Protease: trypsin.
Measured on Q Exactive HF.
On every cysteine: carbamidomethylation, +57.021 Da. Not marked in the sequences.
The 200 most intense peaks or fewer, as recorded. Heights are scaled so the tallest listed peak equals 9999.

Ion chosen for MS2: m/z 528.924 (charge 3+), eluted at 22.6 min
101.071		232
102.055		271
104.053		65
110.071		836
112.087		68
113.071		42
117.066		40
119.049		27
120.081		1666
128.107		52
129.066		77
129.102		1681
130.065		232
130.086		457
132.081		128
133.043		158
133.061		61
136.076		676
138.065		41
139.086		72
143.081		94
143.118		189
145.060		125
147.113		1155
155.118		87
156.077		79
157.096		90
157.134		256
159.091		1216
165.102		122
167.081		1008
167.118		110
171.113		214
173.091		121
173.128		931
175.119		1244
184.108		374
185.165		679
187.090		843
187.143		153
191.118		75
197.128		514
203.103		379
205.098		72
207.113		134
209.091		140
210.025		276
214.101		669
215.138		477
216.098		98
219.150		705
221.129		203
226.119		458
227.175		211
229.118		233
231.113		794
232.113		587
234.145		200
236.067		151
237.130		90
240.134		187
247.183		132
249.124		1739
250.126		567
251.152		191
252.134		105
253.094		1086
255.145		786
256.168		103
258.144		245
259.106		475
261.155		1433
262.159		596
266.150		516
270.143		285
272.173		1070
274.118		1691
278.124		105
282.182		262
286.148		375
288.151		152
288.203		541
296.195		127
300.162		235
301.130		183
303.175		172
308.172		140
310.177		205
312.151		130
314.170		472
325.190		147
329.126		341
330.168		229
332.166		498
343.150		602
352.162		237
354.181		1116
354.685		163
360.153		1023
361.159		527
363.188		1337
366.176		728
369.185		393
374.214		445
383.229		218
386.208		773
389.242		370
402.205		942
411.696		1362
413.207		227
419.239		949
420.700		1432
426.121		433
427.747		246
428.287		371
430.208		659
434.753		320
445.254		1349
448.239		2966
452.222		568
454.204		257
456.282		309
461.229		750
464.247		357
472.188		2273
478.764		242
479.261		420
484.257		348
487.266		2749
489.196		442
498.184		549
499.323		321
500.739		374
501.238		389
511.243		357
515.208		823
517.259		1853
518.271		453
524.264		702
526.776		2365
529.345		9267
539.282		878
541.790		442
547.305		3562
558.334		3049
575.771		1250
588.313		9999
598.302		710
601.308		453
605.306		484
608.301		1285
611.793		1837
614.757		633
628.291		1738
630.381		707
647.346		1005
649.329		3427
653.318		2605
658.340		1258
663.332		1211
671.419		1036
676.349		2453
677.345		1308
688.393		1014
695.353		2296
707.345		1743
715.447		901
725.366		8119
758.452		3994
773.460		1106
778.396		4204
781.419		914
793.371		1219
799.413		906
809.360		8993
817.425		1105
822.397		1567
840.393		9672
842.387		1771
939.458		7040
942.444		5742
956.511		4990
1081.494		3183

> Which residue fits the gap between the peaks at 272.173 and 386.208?
The observed gap, 114.035, agrees with the residue mass of asparagine (N), 114.043.

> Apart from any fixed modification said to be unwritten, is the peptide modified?
No modification to report.

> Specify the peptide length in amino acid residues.
13 residues.

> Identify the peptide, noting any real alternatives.
1. QMSWLVDHTTNPR (prob. 0.99)

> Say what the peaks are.
y(1) = 175.119; y(2) = 272.173; y(3) = 386.208; y(4) = 487.266; y(5) = 588.313; y(6) = 725.366; y(6)++ = 363.188; y(7) = 840.393; y(7)++ = 420.700; y(8) = 939.458; y(9)++ = 526.776; y(11)++ = 663.332; y(2)-NH3 = 255.145; y(3)-NH3 = 369.185; y(5)-NH3++ = 286.148; y(6)-H2O++ = 354.181; y(7)-H2O++ = 411.696; y(8)-H2O++ = 461.229; b(3)-H2O = 329.126; b(4)-H2O = 515.208; b(5)-H2O = 628.291; b(7)-H2O = 842.387; a(1) = 101.071; a(2) = 232.113; internal VDH = 352.162; internal HTTN = 454.204; Imm-M = 104.053; Imm-H = 110.071; Imm-R-NH3 = 112.087; Imm-W = 159.091; y(6)-H2O++ isotope = 354.685

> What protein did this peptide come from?
glucose-1-phosphate adenylyltransferase (PPAR00522_LOCUS6179, A0A6U0V060, Polytomella parva), residues 191 to 203.

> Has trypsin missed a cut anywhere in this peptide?
It has none.

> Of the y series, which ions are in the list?
y1, y2, y3, y4, y5, y6, y7, y8, y9 and y11.